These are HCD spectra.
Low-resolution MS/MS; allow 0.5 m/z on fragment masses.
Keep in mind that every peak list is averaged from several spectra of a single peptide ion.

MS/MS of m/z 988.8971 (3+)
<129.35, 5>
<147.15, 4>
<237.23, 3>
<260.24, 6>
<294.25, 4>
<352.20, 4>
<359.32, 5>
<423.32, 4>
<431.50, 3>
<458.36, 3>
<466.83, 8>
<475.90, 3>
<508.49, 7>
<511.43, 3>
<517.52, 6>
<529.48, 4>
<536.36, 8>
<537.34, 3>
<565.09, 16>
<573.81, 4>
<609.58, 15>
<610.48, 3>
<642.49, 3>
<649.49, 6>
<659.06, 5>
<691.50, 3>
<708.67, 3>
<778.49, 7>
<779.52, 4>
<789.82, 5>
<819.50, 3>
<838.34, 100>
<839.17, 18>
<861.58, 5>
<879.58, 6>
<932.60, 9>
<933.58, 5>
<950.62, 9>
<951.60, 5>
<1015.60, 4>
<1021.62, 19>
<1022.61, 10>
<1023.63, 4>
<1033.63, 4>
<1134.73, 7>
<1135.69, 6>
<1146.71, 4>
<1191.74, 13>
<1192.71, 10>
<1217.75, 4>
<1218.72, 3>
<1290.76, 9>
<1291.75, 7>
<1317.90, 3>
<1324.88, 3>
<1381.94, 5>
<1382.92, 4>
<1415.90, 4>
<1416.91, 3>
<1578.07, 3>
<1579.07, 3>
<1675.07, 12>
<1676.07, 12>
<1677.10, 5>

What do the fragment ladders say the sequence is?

The 3+ precursor ion, m/z 988.8971, has neutral mass 2963.669 Da.

Here is the y series, read from the C-terminus and starting from water plus a proton (19.018):
y1 147.15: +128.13 = K/Q
y2 260.24: +113.09 = L/I
y3 359.32: +99.08 = V
y4 458.36: +99.04 = V
y5 529.48: +71.12 = A
y6 642.49: +113.01 = L/I
y(n) 1324.88: +682.39 = a stretch of undetermined residues
y(n) 1381.94: +57.06 = G
y(n) 1578.07: +196.13 = a gap consistent with P + V
y(n) 1675.07: +97.00 = P
From the final y ion to the whole peptide (MH+): 1289.61 = a stretch of undetermined residues

Reading the b ions from the N-terminus, with a proton (1.007) as the start:
b2 237.23: +236.22 = a gap consistent with H + V
b3 352.20: +114.97 = D
b4 423.32: +71.12 = A
b5 536.36: +113.04 = L/I
b6 649.49: +113.13 = L/I
b7 778.49: +129.00 = E
b8 879.58: +101.09 = T
b9 950.62: +71.04 = A
b10 1021.62: +71.00 = A
b11 1134.73: +113.11 = L/I
b12 1191.74: +57.01 = G
b13 1290.76: +99.02 = V

Combined: (236.22 Da)DALLETAALGVP(196.13 Da)G(682.39 Da)LAVVL(K/Q). These steps give only the mass of each gap. Any L could be I.

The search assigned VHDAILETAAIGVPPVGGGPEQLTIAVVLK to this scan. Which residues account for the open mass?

The gap of 236.22 is VH, calculated 236.127.
The gap of 196.13 is PV, calculated 196.121.
The gap of 682.39 is GGPEQLT, calculated 682.329.
Whole peptide: calculated 2963.670 Da, measured 2963.669.

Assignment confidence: confident, 99%
Peak assignments: [(147.15, "y1"), (260.24, "y2"), (359.32, "y3"), (458.36, "y4"), (529.48, "y5"), (642.49, "y6"), (1324.88, "y13"), (1381.94, "y14"), (691.50, "y14²⁺"), (1578.07, "y16"), (789.82, "y16²⁺"), (1675.07, "y17"), (838.34, "y17²⁺"), (237.23, "b2"), (352.20, "b3"), (423.32, "b4"), (536.36, "b5"), (649.49, "b6"), (778.49, "b7"), (879.58, "b8"), (950.62, "b9"), (475.90, "b9²⁺"), (1021.62, "b10"), (1134.73, "b11"), (1191.74, "b12"), (1290.76, "b13"), (861.58, "b8-H2O"), (932.60, "b9-H2O"), (537.34, "b5 13C"), (779.52, "b7 13C"), (933.58, "b9-H2O 13C"), (951.60, "b9 13C"), (1022.61, "b10 13C"), (1135.69, "b11 13C"), (1192.71, "b12 13C"), (1291.75, "b13 13C"), (1382.92, "y14 13C"), (1579.07, "y16 13C"), (1676.07, "y17 13C")]